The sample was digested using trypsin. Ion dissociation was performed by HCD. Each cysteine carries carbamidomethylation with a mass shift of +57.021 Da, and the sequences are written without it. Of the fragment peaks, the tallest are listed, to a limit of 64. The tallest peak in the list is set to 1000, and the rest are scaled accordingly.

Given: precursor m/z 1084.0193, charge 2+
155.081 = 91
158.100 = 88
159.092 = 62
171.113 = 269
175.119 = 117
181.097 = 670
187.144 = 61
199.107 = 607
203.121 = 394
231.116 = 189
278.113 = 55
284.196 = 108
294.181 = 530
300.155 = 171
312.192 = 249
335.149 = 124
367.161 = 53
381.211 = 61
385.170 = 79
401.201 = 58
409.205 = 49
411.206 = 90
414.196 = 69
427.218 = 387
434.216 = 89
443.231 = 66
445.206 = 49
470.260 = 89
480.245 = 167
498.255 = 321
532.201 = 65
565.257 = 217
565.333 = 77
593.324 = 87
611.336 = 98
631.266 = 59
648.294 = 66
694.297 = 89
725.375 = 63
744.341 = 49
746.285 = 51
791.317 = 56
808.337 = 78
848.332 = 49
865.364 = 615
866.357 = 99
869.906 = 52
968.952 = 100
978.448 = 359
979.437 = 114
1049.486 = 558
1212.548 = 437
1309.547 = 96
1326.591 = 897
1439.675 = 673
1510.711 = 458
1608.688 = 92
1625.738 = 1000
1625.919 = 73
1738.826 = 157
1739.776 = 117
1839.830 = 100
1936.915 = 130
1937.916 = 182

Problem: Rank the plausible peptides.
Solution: MVPTIN[Deamidated]AINYALGNEMVCR
Probability correct: 0.99

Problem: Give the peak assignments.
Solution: y14 (1625.738) | y11 (1326.591) | y12 (1439.675) | int(PT-H2O) (181.097) | y7 (865.364) | int(PT) (199.107) | y9 (1049.486) | int(PTI-H2O) (294.181) | y13 (1510.711) | y10 (1212.548) | a2 (203.121) | int(PTIN[Deamidated]) (427.218) | y8 (978.448) | int(PTIN[Deamidated]A) (498.255) | int(LG) (171.113) | int(PTI) (312.192) | y4 (565.257) | b2 (231.116) | y17 isotope (1937.916) | int(IN[Deamidated]A) (300.155) | y15 (1738.826) | y17 (1936.915) | y2 (335.149) | y1 (175.119) | int(PTIN[Deamidated]AI) (611.336) | b4-H2O (411.206) | y3 (434.216) | y5 (694.297) | y6 (808.337) | int(N[Deamidated]AIN) (414.196) | int(TIN[Deamidated]A) (401.201) | y6-NH3 (791.317) | int(NY) (278.113) | y7-NH3 (848.332)

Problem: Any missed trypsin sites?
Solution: No.